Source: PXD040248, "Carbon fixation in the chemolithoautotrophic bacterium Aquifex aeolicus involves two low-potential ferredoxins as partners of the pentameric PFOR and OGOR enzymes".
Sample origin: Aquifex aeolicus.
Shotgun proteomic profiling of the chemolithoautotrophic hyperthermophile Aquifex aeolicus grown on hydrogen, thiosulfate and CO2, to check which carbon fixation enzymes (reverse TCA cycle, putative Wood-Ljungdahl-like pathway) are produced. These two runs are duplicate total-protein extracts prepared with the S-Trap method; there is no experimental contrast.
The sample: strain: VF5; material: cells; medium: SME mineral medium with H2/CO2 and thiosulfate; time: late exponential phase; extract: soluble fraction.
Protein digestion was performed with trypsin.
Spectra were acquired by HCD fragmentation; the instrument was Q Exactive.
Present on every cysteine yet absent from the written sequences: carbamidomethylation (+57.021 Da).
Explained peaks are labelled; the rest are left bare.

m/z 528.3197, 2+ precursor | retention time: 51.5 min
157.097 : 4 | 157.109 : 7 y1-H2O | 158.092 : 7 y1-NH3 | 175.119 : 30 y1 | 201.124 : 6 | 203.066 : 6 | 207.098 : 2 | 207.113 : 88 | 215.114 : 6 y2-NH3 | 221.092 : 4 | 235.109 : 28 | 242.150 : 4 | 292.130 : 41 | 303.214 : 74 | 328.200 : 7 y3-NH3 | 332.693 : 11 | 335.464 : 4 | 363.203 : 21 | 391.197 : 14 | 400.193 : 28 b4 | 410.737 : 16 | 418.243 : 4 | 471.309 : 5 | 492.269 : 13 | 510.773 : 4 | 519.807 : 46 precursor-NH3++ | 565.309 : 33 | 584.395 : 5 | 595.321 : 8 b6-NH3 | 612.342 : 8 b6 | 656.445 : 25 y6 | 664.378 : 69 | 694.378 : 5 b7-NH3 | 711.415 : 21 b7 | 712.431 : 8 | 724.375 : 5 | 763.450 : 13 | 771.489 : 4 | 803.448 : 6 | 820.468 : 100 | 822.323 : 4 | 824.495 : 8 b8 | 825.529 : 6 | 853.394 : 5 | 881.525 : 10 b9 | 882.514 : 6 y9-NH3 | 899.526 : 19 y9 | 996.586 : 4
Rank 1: RGADVIVIGR, high
Chemical formula: C45H82N16O13
Calculated monoisotopic mass: 1054.6247 Da
Precursor error: +0.1 ppm
Bond coverage: 6 of 9
Protein: Orotidine 5'-phosphate decarboxylase (pyrF, O67520)
Species: Aquifex aeolicus
Observed mass: 1054.625 Da
Further peaks fit a co-eluting peptide: AYGVVFDKR, charge 2, m/z 527.79; its peaks: b2 at 235.11, b3 at 292.13, y2 at 303.21, b4 at 391.20, y3 at 418.24, y4 at 565.31, y5 at 664.38, y6 at 763.45, y7 at 820.47